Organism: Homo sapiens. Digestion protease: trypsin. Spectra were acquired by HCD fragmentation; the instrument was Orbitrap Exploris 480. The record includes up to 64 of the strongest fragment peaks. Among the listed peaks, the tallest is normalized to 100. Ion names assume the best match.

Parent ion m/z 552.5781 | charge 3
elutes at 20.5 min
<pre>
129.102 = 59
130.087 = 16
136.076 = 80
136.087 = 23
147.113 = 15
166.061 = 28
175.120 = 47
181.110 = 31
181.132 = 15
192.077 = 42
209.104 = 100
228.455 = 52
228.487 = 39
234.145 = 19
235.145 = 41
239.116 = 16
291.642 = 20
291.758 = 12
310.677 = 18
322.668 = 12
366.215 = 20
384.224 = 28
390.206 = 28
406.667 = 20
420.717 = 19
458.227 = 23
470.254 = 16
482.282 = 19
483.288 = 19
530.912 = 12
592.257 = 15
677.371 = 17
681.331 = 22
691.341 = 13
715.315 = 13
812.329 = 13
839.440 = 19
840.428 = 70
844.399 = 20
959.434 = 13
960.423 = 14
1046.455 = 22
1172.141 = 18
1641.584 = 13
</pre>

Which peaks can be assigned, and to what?
209.10  b2
136.08  imm. Y
175.12  y1
181.11  a2
390.21  y3
681.33  y5
1046.46  y8
844.40  y6
406.67  b7^2
592.26  y9^2
959.43  y7
812.33  b7
715.32  y11-H2O^2

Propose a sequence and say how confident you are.
AHYTHSDYQYSQR
Assignment confidence: very strong, 99%
Other candidates: none

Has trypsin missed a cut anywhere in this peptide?
None were missed.

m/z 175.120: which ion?
m/z: 175.120 | Ion: y1 | Description: the last residue (R), charge 1+

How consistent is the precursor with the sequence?
By calculation the m/z is 552.5781, which means an error of 0.0 ppm.